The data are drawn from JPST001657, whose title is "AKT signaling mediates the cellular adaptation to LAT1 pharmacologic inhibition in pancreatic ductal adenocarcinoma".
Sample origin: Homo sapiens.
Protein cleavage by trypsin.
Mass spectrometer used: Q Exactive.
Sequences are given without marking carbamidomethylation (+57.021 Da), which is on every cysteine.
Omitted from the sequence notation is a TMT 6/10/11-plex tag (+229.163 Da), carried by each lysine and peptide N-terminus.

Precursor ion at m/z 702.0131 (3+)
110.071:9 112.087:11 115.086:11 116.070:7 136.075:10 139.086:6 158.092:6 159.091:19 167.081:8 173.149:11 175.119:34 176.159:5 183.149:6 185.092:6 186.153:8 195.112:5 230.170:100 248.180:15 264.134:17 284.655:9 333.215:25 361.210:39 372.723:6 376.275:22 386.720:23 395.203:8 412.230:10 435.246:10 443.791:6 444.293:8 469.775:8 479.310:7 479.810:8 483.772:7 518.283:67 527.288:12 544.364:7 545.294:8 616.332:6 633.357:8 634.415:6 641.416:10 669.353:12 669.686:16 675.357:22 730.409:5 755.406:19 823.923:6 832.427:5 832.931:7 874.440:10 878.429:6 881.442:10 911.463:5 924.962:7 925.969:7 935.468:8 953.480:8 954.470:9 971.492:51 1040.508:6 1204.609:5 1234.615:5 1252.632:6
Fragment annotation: {"175.119": "y(1)", "874.440": "y(7)", "971.492": "y(8)", "361.210": "b(1)", "545.294": "b(3)", "616.332": "b(4)", "386.720": "b(5)^2", "435.246": "b(6)^2", "483.772": "b(7)^2", "158.092": "y(1)-NH3", "953.480": "y(8)-H2O", "954.470": "y(8)-NH3", "1040.508": "y(9)-H3PO4", "1234.615": "y(11)-H3PO4", "527.288": "b(3)-H2O", "755.406": "b(5)-NH3", "518.283": "b(8)-H3PO4^2", "333.215": "a(1)", "669.353": "precursor-H3PO4^3", "167.081": "internal PS-H2O", "185.092": "internal PS", "195.112": "internal PP", "412.230": "internal PSAR", "112.087": "imm(R-NH3)", "159.091": "imm(W)", "230.170": "tag ion", "669.686": "precursor-H3PO4^3 M+1"}
Top hit: MPSARPPS(+79.97)PPLSSWER
Confidence: 0.99
Calculated mass: 2103.0176 Da
Precursor mass error: -0.0 ppm
Backbone bonds with an ion: 9 of 15
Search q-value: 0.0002
Species: Homo sapiens
Neutral mass: 2103.017 Da
Order not fixed by the main ion series: P2-S3, P10-E15